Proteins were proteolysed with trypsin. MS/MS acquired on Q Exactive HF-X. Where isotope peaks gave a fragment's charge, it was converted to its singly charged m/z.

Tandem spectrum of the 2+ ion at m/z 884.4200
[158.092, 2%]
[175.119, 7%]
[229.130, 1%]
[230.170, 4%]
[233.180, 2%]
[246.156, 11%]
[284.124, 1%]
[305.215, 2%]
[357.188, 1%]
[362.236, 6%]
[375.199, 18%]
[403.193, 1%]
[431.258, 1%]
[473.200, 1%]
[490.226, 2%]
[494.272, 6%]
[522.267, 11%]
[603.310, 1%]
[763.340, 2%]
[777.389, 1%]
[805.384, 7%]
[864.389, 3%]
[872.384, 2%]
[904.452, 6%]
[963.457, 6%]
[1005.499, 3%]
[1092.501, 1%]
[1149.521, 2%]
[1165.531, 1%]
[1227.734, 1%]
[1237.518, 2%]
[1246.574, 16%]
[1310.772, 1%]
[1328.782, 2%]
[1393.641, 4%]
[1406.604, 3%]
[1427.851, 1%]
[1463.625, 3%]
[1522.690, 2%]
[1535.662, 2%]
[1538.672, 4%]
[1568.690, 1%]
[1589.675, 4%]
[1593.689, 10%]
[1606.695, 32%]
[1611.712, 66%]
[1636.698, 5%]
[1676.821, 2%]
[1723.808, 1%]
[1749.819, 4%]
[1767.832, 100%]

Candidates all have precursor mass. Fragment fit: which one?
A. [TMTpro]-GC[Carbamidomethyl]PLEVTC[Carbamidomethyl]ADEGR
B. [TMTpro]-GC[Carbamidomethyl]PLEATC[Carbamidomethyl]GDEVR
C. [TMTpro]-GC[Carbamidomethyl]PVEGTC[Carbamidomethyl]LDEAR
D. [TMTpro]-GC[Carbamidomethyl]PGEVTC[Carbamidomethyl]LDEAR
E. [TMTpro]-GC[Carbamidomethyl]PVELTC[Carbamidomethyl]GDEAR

Chosen: D ([TMTpro]-GC[Carbamidomethyl]PGEVTC[Carbamidomethyl]LDEAR).

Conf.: almost certain
Fragment ions:
y1-NH3+ 158.092
y1+ 175.119
y2-NH3+ 229.130
y2+ 246.156
internal PGE 284.124
cleaved tag 305.215
y3-H2O+ 357.188
b1+ 362.236
y3+ 375.199
y4-NH3+ 473.200
y4+ 490.226
a2+ 494.272
b2+ 522.267
y5+ 603.310
y6+ 763.340
a5+ 777.389
b5+ 805.384
y7+ 864.389
b6+ 904.452
y8+ 963.457
b7+ 1005.499
y9+ 1092.501
y10+ 1149.521
b8+ 1165.531
y11+ 1246.574
b10+ 1393.641
y12+ 1406.604
b11+ 1522.690
prec+ 1767.832